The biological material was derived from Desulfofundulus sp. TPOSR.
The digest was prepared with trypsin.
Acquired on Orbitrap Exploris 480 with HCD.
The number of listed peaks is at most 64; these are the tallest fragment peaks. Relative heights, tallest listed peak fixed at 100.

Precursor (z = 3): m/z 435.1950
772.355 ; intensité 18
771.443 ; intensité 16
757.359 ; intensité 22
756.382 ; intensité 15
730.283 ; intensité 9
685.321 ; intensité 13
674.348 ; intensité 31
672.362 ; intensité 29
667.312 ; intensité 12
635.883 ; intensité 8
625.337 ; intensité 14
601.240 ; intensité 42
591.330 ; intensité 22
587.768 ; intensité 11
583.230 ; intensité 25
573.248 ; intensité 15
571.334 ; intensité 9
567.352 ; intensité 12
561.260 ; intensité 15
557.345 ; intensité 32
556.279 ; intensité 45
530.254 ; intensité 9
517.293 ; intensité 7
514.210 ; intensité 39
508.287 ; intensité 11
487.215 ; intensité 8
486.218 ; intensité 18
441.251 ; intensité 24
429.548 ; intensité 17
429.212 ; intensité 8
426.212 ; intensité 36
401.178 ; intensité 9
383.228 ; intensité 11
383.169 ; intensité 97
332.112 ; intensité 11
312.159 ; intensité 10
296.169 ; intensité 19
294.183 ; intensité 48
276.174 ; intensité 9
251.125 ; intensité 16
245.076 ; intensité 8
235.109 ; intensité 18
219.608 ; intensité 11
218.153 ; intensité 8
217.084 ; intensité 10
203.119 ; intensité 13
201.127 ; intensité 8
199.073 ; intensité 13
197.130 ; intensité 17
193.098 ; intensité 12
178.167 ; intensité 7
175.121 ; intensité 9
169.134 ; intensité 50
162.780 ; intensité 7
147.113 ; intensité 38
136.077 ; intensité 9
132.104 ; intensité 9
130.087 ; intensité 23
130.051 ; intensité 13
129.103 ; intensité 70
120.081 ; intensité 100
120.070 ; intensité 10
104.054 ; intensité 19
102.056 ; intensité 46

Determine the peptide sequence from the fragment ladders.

The 3+ precursor at m/z 435.1950 corresponds to a neutral mass of 1302.563 Da.

y-ion ladder, read starting at the C-terminus, from H2O plus a proton (19.018):
y1 147.113: +128.095 = K
y2 294.183: +147.070 = F
y3 441.251: +147.068 = F
y4 556.279: +115.028 = D
y5 685.321: +129.042 = E
y6 772.355: +87.034 = S
The gap from the last y ion to the whole peptide (MH+) is 531.22, which corresponds to an unassigned stretch

The b series goes from the N-terminus, and its starting value is a proton (1.007):
b2 245.076: +244.069 = a gap that fits D + E, or M(+15.99) + P (order open)
b3 401.178: +156.102 = R

Given the precursor mass, the b ion at 401.178 and the y ion at 772.355 break bonds that are 131.04 apart: M

Together the steps give {244.069}RMSEDFFK, with each open stretch written as its mass.

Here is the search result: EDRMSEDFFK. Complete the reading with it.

244.069 = ED (calculated 244.070)
Whole peptide: calculated 1302.555 Da, measured 1302.563.

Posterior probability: 99%
Explained peaks:
mz,ion
102.06,a1
104.05,M immonium
120.08,F immonium
129.10,y1-H2O
130.09,y1-NH3
147.11,y1
217.08,a2
245.08,b2
276.17,y2-H2O
294.18,y2
332.11,int SED
383.17,b3-H2O
401.18,b3
441.25,y3
514.21,b4-H2O
530.25,y8(2+)
556.28,y4
587.77,y9(2+)
601.24,b5-H2O
667.31,y5-H2O
685.32,y5
730.28,b6-H2O
772.36,y6